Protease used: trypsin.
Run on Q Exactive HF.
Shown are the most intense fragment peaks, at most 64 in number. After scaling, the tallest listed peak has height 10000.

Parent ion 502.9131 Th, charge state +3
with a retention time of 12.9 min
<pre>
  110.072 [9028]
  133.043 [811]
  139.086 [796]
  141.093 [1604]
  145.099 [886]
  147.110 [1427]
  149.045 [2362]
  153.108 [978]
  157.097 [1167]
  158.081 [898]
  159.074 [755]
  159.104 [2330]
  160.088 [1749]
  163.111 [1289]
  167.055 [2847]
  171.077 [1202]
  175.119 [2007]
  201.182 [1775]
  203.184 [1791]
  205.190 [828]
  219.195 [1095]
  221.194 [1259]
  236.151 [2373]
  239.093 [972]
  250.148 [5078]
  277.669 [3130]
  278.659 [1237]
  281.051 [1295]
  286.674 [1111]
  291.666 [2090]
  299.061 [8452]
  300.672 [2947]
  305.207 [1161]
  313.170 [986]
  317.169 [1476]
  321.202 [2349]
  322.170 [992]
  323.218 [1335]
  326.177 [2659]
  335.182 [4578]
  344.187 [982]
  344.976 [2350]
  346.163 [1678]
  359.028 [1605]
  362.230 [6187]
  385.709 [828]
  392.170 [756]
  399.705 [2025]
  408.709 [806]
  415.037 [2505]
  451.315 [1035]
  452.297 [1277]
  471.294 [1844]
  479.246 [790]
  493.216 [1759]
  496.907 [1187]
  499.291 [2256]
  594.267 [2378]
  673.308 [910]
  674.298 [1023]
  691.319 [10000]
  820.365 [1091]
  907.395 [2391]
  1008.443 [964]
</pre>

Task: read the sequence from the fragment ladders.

The precursor m/z of 502.9131 at charge 3+ translates to a neutral mass of 1505.717 Da.

y series, read from the C-terminus, beginning at water plus a proton (19.018):
y1 175.119: +156.101 = R
y3 392.170: +217.051 = a gap that could be C(+57.02) + G
y4 493.216: +101.046 = T
y5 594.267: +101.051 = T
y6 691.319: +97.052 = P
y7 820.365: +129.046 = E
y8 907.395: +87.030 = S
y9 1008.443: +101.048 = T
Step from the last y ion to MH+: 498.28 = a gap that could be G + H, after taking off the terminal +304.21

We read the b series from the N-terminus, starting from a proton (1.007):
b1 362.230: +361.223 = G with the terminal +304.21
b2 499.291: +137.061 = H

From these steps alone: [+304.2054]-GHTSEPTT[gap 217.051]R.

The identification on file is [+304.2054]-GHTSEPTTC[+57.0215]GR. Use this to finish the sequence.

217.051 Da is C[+57.0215]G, whose residues add up to 217.052.
Total: 1505.720 Da calculated, 1505.717 Da from the precursor.

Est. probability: 0.99
Ion assignments:
y1+: 175.119
y3+: 392.170
y4+: 493.216
y5+: 594.267
y6+: 691.319
y6++: 346.163
y7+: 820.365
y8+: 907.395
y9+: 1008.443
b1+: 362.230
b2+: 499.291
b2++: 250.148
b3++: 300.672
b4++: 344.187
b5++: 408.709
y6-H2O+: 673.308
y6-NH3+: 674.298
b3-H2O++: 291.666
b4-H2O++: 335.182
b5-H2O++: 399.705
a2+: 471.294
precursor-H2O+++: 496.907
Imm-H: 110.072
Imm-C(cam): 133.043